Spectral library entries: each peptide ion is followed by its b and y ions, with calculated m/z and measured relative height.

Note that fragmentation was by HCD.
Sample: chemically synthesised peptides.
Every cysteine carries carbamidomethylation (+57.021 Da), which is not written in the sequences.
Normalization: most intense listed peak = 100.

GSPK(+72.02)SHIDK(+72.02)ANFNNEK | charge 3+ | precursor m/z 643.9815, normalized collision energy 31
pk 145.061 87 b(2)
pk 147.113 20 y(1)
pk 242.114 1 b(3)
pk 276.155 10 y(2)
pk 383.180 3 y(6)²⁺
pk 390.198 16 y(3)
pk 390.206 16 b(7)²⁺
pk 418.698 1 y(7)²⁺
pk 442.230 2 b(4)
pk 447.719 1 b(8)²⁺
pk 504.241 23 y(4)
pk 518.757 4 y(8)²⁺
pk 529.262 4 b(5)
pk 547.777 1 b(9)²⁺
pk 576.270 2 y(9)²⁺
pk 632.812 3 y(10)²⁺
pk 640.318 1 b(11)²⁺
pk 651.310 33 y(5)
pk 666.321 1 b(6)
pk 701.341 12 y(11)²⁺
pk 713.852 1 b(12)²⁺
pk 744.857 14 y(12)²⁺
pk 765.353 52 y(6)
pk 779.405 1 b(7)
pk 827.895 7 b(14)²⁺
pk 836.390 49 y(7)
pk 844.916 8 y(13)²⁺
pk 893.442 100 y(14)²⁺
pk 894.432 50 b(8)
pk 1036.506 13 y(8)
pk 1094.548 4 b(9)
pk 1151.533 32 y(9)
pk 1165.585 1 b(10)
pk 1264.617 8 y(10)
pk 1401.676 1 y(11)
pk 1488.708 8 y(12)

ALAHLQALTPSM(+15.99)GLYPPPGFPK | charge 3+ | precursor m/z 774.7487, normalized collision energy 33
pk 147.113 51 y(1)
pk 185.128 17 b(2)
pk 244.166 21 y(2)
pk 370.211 30 y(7)²⁺
pk 393.224 7 b(4)
pk 506.309 14 b(5)
pk 508.284 17 y(9)²⁺
pk 508.798 7 b(10)²⁺
pk 545.308 17 y(5)
pk 642.361 50 y(6)
pk 702.355 12 y(13)²⁺
pk 705.404 19 b(7)
pk 739.414 100 y(7)
pk 818.488 36 b(8)
pk 902.477 20 y(8)
pk 919.536 38 b(9)
pk 966.506 44 b(19)²⁺
pk 1015.561 10 y(9)

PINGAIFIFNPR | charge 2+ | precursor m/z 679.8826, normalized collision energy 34
pk 175.119 13 y(1)
pk 211.144 23 b(2)
pk 272.172 11 y(2)
pk 325.187 13 b(3)
pk 382.208 7 b(4)
pk 386.215 5 y(3)
pk 453.246 10 b(5)
pk 533.283 13 y(4)
pk 566.330 2 b(6)
pk 646.367 16 y(5)
pk 713.398 1 b(7)
pk 793.436 52 y(6)
pk 906.520 37 y(7)
pk 977.557 14 y(8)
pk 1034.578 33 y(9)
pk 1148.621 100 y(10)
pk 1261.705 13 y(11)

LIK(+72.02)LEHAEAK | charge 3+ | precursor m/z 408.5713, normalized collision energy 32
pk 147.113 99 y(1)
pk 218.150 36 y(2)
pk 227.175 10 b(2)
pk 278.148 9 y(5)²⁺
pk 342.669 7 y(6)²⁺
pk 347.193 14 y(3)
pk 403.742 1 b(6)²⁺
pk 418.230 14 y(4)
pk 427.292 4 b(3)
pk 439.261 2 b(7)²⁺
pk 499.269 100 y(8)²⁺
pk 503.782 2 b(8)²⁺
pk 555.289 9 y(5)
pk 555.811 29 y(9)²⁺
pk 684.331 28 y(6)
pk 797.415 22 y(7)
pk 997.531 4 y(8)
pk 1006.557 1 b(8)

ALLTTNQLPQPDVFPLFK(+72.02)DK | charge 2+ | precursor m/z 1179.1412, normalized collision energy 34
pk 147.113 27 y(1)
pk 185.128 25 b(2)
pk 462.256 28 y(3)
pk 609.324 22 y(4)
pk 819.461 100 y(6)
pk 966.529 33 y(7)
pk 1277.678 37 y(10)
pk 1502.789 46 y(12)

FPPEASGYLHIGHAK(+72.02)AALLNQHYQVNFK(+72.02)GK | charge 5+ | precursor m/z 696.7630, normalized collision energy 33
pk 147.113 56 y(1)
pk 204.134 88 y(2)
pk 245.128 87 b(2)
pk 404.250 51 y(3)
pk 551.319 42 y(4)
pk 596.809 52 y(9)²⁺
pk 665.362 54 y(5)
pk 717.860 56 y(11)²⁺
pk 737.727 44 y(18)³⁺
pk 764.430 41 y(6)
pk 794.429 40 y(20)³⁺
pk 892.489 39 y(7)
pk 901.981 79 y(15)²⁺
pk 980.182 43 y(25)³⁺
pk 1002.039 55 y(16)²⁺
pk 1003.861 100 y(26)³⁺
pk 1046.875 82 y(27)³⁺
pk 1055.552 89 y(8)
pk 1434.712 39 y(11)

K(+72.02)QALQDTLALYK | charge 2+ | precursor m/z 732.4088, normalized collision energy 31
pk 147.113 100 y(1)
pk 310.176 44 y(2)
pk 329.182 85 b(2)
pk 400.219 68 b(3)
pk 429.222 2 b(7)²⁺
pk 476.261 1 y(8)²⁺
pk 485.764 4 b(8)²⁺
pk 494.297 27 y(4)
pk 513.303 11 b(4)
pk 521.282 1 b(9)²⁺
pk 607.381 7 y(5)
pk 641.362 3 b(5)
pk 708.429 11 y(6)
pk 823.456 22 y(7)
pk 857.436 2 b(7)
pk 951.515 29 y(8)
pk 970.520 3 b(8)
pk 1041.557 3 b(9)
pk 1064.599 26 y(9)
pk 1135.636 68 y(10)
pk 1154.642 1 b(10)
pk 1263.694 10 y(11)